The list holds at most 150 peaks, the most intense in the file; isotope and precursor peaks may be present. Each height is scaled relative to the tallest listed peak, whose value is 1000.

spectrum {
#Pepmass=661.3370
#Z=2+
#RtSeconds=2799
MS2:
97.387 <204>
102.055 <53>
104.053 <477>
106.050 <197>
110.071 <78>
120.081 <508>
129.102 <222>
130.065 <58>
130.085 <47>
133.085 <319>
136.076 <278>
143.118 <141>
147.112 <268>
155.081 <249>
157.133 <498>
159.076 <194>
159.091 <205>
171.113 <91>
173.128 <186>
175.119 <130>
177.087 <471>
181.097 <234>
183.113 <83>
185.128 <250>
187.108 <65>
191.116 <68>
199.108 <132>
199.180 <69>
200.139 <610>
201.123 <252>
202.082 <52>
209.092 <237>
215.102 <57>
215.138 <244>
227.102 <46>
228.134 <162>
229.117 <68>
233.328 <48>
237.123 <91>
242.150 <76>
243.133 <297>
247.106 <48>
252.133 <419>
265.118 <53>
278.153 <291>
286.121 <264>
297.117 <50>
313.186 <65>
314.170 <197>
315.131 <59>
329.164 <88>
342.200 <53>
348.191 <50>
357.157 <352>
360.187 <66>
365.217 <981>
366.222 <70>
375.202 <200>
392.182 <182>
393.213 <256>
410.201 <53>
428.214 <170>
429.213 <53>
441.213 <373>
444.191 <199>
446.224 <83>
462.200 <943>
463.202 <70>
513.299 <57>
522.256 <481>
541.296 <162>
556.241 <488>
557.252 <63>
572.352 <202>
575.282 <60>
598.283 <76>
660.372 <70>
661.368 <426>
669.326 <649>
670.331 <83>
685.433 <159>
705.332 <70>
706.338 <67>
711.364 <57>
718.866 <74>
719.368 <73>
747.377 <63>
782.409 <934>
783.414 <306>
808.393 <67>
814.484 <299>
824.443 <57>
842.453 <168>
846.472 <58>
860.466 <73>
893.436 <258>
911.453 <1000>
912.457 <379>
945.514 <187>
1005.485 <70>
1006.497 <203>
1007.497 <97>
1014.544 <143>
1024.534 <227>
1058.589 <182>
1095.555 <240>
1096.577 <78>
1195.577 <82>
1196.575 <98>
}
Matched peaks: y1 +K (147.11); y2 +M (278.15); y3 +Y (441.21); y4 +D (556.24); y5 +I (669.33); y6 +I (782.41); y7 +E (911.45); y8 +L (1024.53); b2 +EP (227.10); y1-H2O (129.10); y1-NH3 (130.09); y7-H2O (893.44); b2-H2O (209.09); b4-H2O (393.21); b5-H2O (522.26); a1 (102.06); a2 (199.11); internal-ALE (314.17); internal-IID (342.20); internal-IDY (392.18); M immonium (104.05); Y immonium (136.08); y5 13C (670.33); y6 13C (783.41); y7 13C (912.46)
Candidate sequences:
1. EPALEIIDYMK, 0.99
PTMs: none
Chemical formula: C60H96N12O19S
Theoretical neutral mass: 1320.6635 Da
Bonds covered: 9 of 10
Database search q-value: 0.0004
Observed mass: 1320.659 Da

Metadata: The specimen is from Nezara viridula. Sample details: material: salivary glands; sex and stage: mature female; extract: soluble protein extract, trypsin digest. Proteins were cut into peptides with trypsin. Recorded on Q Exactive Plus.